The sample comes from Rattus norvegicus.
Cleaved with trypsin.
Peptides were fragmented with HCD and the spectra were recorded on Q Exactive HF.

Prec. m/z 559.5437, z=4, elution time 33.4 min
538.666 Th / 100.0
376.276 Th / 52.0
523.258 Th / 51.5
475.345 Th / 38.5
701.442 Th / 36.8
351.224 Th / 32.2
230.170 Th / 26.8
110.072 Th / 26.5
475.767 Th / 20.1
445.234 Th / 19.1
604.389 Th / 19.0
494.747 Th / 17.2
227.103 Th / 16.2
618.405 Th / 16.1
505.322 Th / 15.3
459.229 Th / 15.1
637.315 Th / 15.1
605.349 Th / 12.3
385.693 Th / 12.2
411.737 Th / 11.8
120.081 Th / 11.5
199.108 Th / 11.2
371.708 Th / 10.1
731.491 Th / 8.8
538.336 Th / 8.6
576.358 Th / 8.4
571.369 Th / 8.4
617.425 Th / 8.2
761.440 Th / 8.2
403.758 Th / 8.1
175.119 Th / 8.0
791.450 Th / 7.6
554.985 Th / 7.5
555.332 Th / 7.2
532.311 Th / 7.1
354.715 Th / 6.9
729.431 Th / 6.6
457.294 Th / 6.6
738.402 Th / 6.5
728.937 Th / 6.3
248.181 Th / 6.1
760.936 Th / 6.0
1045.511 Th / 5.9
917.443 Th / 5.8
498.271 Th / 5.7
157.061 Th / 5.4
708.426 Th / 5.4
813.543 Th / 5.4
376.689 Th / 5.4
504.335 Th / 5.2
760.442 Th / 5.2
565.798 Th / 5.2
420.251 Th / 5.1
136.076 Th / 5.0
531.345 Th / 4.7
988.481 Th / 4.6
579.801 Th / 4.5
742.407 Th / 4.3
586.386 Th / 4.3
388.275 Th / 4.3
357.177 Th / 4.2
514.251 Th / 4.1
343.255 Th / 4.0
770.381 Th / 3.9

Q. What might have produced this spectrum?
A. (+229.16)-MHGGTGFAGIDSSSPEVK(+229.16)
Estimated confidence: 99%
Other candidates: none in contention

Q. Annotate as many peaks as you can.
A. 110.072: imm H, 120.081: imm F, 199.108: internal PE-28, 227.103: internal PE, 230.170: cleaved tag, 351.224: y4^2+, 357.177: internal AGID, 376.276: y1, 376.689: b6-18^2+, 385.693: b6^2+, 459.229: b7^2+, 475.345: y2, 494.747: b8^2+, 498.271: b2, 514.251: b9-18^2+, 523.258: b9^2+, 579.801: b10^2+, 604.389: y3, 637.315: b11^2+, 701.442: y4, 770.381: b6, 917.443: b7, 988.481: b8, 1045.511: b9

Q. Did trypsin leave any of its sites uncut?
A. No.

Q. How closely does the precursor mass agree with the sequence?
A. Calculated m/z 559.5425 implies an error of +2.2 ppm.

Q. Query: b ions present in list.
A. b2, b6, b7, b8, b9, b10 and b11.